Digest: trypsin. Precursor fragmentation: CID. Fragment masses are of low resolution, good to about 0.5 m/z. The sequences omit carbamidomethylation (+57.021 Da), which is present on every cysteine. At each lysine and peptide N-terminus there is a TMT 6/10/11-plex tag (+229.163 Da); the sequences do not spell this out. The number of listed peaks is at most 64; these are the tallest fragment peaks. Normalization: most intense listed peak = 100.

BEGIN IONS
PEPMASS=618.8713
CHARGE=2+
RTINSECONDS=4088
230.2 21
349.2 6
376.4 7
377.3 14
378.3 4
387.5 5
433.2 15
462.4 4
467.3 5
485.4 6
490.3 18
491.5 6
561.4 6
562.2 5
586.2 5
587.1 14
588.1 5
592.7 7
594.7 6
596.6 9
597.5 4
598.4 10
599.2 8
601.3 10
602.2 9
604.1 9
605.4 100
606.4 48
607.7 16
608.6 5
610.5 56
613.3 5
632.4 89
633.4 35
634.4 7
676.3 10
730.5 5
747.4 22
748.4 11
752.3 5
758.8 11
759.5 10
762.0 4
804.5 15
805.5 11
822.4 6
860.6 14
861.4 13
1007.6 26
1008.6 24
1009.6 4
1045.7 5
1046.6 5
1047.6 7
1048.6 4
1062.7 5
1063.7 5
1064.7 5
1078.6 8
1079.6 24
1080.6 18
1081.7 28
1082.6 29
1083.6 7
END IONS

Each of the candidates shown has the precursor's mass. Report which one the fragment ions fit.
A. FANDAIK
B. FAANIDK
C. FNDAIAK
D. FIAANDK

FIAANDK, labeled D. The b and y ions that match come to 6 for A, 7 for B, 6 for C and 10 for D.

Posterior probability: 0.99
Ions assigned: 605.4 y(3); 632.4 b(4); 606.4 y(3) isotope; 633.4 b(4) isotope; 747.4 y(5); 490.3 b(2); 377.3 b(1); 860.6 y(6); 748.4 y(5) isotope; 676.3 y(4); 376.4 y(1); 349.2 a(1); 561.4 b(3); 730.5 y(5)-NH3; 378.3 b(1) isotope; 462.4 a(2)